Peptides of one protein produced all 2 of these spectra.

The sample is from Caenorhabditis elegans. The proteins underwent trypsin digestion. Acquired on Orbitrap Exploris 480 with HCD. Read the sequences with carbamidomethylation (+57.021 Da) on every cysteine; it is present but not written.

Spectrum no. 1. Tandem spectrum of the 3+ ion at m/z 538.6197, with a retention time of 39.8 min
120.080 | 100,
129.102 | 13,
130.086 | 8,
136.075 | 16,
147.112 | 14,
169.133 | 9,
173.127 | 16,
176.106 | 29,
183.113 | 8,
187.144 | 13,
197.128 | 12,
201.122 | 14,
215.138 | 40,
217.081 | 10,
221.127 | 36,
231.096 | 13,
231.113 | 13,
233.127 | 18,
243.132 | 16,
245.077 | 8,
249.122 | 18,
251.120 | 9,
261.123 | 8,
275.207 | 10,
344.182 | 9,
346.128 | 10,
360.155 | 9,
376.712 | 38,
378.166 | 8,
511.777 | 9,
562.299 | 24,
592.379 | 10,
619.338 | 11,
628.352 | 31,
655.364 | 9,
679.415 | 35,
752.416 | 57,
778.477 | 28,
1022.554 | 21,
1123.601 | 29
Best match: FTEITN[Deamidated]EVSGFIKK (98%)
Assignments:
147.112  y(1)
275.207  y(2)
592.379  y(5)
679.415  y(6)
778.477  y(7)
1022.554  y(9)
511.777  y(9)²⁺
1123.601  y(10)
562.299  y(10)²⁺
249.122  b(2)
378.166  b(3)
129.102  y(1)-H2O
130.086  y(1)-NH3
231.113  b(2)-H2O
360.155  b(3)-H2O
221.127  a(2)
187.144  int IT-CO
197.128  int IT-H2O
215.138  int IT
217.081  int TN[Deamidated]
231.096  int TE
243.132  int EI
245.077  int N[Deamidated]E
344.182  int TEI
120.080  immonium F

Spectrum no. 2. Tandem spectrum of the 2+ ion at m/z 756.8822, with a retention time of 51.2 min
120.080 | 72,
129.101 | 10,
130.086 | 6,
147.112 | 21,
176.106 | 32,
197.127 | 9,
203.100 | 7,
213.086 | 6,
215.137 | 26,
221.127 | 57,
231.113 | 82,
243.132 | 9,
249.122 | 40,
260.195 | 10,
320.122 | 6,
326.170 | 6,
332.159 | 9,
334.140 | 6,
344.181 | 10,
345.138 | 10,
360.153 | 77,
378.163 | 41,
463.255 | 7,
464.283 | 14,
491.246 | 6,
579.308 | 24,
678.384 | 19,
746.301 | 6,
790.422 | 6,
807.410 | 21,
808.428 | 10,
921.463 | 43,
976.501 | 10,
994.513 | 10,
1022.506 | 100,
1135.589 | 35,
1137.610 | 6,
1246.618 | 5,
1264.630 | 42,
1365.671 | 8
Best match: FTEITNEVS[Formyl]GFIK (90%)
Assignments:
147.112  y(1)
260.195  y(2)
464.283  y(4)
579.308  y(5)
678.384  y(6)
807.410  y(7)
921.463  y(8)
1022.506  y(9)
1135.589  y(10)
1264.630  y(11)
1365.671  y(12)
249.122  b(2)
378.163  b(3)
491.246  b(4)
129.101  y(1)-H2O
130.086  y(1)-NH3
1246.618  y(11)-H2O
231.113  b(2)-H2O
360.153  b(3)-H2O
221.127  a(2)
463.255  a(4)
197.127  int IT-H2O
215.137  int IT
243.132  int EI
320.122  int S[Formyl]GF
326.170  int TEI-H2O
344.181  int TEI
345.138  int TNE
120.080  immonium F

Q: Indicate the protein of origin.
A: Elongation factor 1-alpha (eef-1A.1, P53013).

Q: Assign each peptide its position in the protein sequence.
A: FTEITNEVSGFIK (167-179), FTEITNEVSGFIKK (167-180).

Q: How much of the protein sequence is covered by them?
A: Out of 463 residues, 14; that is 3%.